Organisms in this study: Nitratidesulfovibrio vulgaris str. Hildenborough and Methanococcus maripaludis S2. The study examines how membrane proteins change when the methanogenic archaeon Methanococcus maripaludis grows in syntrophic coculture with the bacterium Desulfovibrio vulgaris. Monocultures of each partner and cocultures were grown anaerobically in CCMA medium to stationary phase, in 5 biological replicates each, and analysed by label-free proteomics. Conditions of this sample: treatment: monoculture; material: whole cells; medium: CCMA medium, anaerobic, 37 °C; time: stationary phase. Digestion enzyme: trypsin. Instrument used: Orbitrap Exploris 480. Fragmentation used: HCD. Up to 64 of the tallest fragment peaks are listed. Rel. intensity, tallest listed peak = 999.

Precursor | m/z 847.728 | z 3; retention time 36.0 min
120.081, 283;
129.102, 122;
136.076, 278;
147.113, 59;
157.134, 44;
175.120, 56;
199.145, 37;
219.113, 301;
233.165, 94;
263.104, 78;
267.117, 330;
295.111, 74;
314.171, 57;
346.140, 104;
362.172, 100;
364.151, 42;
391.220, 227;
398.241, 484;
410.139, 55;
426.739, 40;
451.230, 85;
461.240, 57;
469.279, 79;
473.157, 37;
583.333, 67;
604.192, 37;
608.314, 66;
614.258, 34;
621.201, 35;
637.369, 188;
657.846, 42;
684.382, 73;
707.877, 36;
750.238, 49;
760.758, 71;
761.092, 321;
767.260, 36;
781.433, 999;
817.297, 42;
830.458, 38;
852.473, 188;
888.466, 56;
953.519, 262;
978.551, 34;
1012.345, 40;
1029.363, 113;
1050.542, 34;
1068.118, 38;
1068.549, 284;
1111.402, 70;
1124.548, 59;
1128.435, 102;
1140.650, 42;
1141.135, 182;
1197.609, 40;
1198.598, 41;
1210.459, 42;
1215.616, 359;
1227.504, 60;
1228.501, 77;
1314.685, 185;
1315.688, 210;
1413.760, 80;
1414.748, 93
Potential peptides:
1. YMDNNEFDVVVFDTAPTGHTLR (confidence 0.99)
Modified residues: none
Chemical formula: C112H165N29O37S
Share of listed intensity explained: 67%
Bond coverage: 13 of 21
Measured neutral mass: 2540.162 Da
Order not fixed by the main ion series: Y1-M2, N4-D8, G18-L21
Peak assignments: 175.120 -> y1, 583.333 -> y5, 684.382 -> y6, 781.433 -> y7, 391.220 -> y7++, 852.473 -> y8, 426.739 -> y8++, 953.519 -> y9, 1068.549 -> y10, 1215.616 -> y11, 608.314 -> y11++, 1314.685 -> y12, 657.846 -> y12++, 1413.760 -> y13, 295.111 -> b2, 410.139 -> b3, 1029.363 -> b8, 1128.435 -> b9, 1227.504 -> b10, 1050.542 -> y10-H2O, 1197.609 -> y11-H2O, 1198.598 -> y11-NH3, 621.201 -> b5-NH3, 750.238 -> b6-NH3, 1012.345 -> b8-NH3, 1111.402 -> b9-NH3, 267.117 -> a2, 199.145 -> VV internal, 263.104 -> FD internal, 314.171 -> DVV internal, 346.140 -> FDT-H2O internal, 362.172 -> FDV internal, 364.151 -> FDT internal, 461.240 -> FDVV internal, 120.081 -> immonium F, 136.076 -> immonium Y, 1228.501 -> b10 isotope, 1315.688 -> y12 isotope